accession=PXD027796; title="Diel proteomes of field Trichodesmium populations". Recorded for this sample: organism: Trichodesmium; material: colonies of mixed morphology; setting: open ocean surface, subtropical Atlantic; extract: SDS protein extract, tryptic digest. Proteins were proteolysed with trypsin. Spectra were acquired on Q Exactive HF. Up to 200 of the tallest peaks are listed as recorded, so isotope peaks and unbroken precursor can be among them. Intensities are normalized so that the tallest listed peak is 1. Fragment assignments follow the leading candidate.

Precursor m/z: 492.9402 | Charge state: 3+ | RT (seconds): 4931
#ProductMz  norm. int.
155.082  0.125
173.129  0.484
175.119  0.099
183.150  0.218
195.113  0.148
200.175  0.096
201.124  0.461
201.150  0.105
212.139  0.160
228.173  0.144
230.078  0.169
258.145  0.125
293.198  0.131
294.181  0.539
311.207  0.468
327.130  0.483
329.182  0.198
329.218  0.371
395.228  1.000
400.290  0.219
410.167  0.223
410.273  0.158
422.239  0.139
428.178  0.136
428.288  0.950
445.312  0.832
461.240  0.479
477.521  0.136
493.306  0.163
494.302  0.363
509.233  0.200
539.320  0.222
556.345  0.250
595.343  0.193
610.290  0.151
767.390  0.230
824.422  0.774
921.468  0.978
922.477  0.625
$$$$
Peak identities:
* 294.181 = y2 +FK
* 395.228 = y3 +T
* 595.343 = y5 +TV
* 767.390 = y6 +D[Carbamidomethyl]
* 824.422 = y7 +G
* 921.468 = y8 +P
* 461.240 = y8²⁺
* 228.173 = b2 +KV
* 329.218 = b3 +T
* 428.288 = b4 +V
* 556.345 = b5 +Q
* 311.207 = b3-H2O
* 410.273 = b4-H2O
* 539.320 = b5-NH3
* 200.175 = a2
* 400.290 = a4
* 155.082 = int(PG)
* 173.129 = int(VT-CO)
* 201.124 = int(VT)
* 230.078 = int(GD[Carbamidomethyl])
* 327.130 = int(PGD[Carbamidomethyl])
* 329.182 = int(TVQ)
* 428.178 = int(PGD[Carbamidomethyl]T)
* 922.477 = y8 M+1
Potential peptides:
#1 KVTVQPGD[Carbamidomethyl]TVTFK (90%)
Modified residues: carbamidomethylation on D8
Calculated mass: 1475.7984 Da
Bonds covered: 9 of 12
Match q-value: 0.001
Observed mass: 1475.799 Da
Residues the ladder does not order: K1-V2, T9-V10, F12-K13